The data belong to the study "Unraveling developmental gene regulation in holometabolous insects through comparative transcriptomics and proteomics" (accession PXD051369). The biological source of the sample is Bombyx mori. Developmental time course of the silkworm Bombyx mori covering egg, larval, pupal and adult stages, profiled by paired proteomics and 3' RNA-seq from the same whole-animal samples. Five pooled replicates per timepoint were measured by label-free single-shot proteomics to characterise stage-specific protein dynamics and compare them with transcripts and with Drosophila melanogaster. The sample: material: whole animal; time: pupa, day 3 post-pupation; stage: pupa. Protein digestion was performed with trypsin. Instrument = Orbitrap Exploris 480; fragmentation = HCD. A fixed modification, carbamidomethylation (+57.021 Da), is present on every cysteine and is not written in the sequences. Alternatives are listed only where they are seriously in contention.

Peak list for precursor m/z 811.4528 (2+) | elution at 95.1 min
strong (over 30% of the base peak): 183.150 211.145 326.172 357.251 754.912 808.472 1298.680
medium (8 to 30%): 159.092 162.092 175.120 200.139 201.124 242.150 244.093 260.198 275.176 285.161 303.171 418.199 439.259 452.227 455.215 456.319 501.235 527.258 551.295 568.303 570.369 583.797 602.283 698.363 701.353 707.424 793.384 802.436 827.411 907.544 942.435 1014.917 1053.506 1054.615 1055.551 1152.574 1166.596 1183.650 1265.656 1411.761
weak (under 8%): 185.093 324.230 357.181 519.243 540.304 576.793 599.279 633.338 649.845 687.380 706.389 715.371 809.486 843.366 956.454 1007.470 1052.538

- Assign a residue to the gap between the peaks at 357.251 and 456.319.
  The separation is 99.068, consistent with valine (V) at residue mass 99.068.

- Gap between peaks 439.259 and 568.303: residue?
  Gap of 129.044 observed, consistent with residue mass 129.043 for glutamate (E).

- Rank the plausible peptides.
  LPLDEFVTHNVPLK, 0.99

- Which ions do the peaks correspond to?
  y3 = 357.251, a2 = 183.150, b2 = 211.145, y13^2 = 754.912, y7 = 808.472, y11 = 1298.680, internal-PLD = 326.172, b11 = 1265.656, y8 = 907.544, y9 = 1054.615, y12 = 1411.761, b10 = 1166.596, internal-PLDE = 455.215, y10 = 1183.650, internal-VTHN = 452.227, y6 = 707.424, b10^2 = 583.797, y2 = 260.198, b4 = 439.259, internal-PLDEF = 602.283, y5 = 570.369, internal-VT = 201.124, b5 = 568.303, y4 = 456.319, internal-PLDEFV = 701.353, y11^2 = 649.845, b9 = 1052.538, y12^2 = 706.389, b11^2 = 633.338, b6 = 715.371, b3 = 324.230, a5 = 540.304